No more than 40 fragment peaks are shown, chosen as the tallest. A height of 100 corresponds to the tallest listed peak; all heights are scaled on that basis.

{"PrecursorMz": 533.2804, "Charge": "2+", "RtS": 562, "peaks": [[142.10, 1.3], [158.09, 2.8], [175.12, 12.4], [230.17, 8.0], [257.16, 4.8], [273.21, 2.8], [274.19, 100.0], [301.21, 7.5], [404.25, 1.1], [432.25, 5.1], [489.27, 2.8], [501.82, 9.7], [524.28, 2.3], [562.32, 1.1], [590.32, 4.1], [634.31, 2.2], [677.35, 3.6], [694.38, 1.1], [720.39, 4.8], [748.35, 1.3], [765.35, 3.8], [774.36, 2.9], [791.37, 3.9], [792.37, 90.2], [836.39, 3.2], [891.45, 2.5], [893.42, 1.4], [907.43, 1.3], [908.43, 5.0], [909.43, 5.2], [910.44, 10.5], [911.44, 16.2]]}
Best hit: (+229.16)-AMGTSDVR, probability 99%
Modified residues: a TMT 6/10/11-plex tag on the N-terminus
Formula: C40[13C]4H77N12[15N]O15S
Calculated monoisotopic mass: 1064.5487 Da
Share of listed intensity explained: 80%
Cleavages seen: 7 of 7
Taxon: Chaetomium thermophilum
Order not fixed by the main ion series: none
Fragment matches: y1 = 175.12, y2 = 274.19, y6 = 634.31, y7 = 765.35, b1 = 301.21, b2 = 432.25, b3 = 489.27, b4 = 590.32, b5 = 677.35, b6 = 792.37, b7 = 891.45, y1-NH3 = 158.09, y2-NH3 = 257.16, b6-H2O = 774.36, a1 = 273.21, a2 = 404.25, a4 = 562.32, p-H2O^2+ = 524.28, whole tag = 230.17

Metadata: The origin of the sample is Thermochaetoides thermophila. Conditions of this sample: strain: CGMCC 3.17990; material: mycelium; medium: CCM medium; time: 3 days growth; temperature: 30, 50 and 55 °C mixed in one TMT set; fraction: 14. The proteins underwent trypsin digestion. Which instrument and fragmentation? Q Exactive Plus and HCD.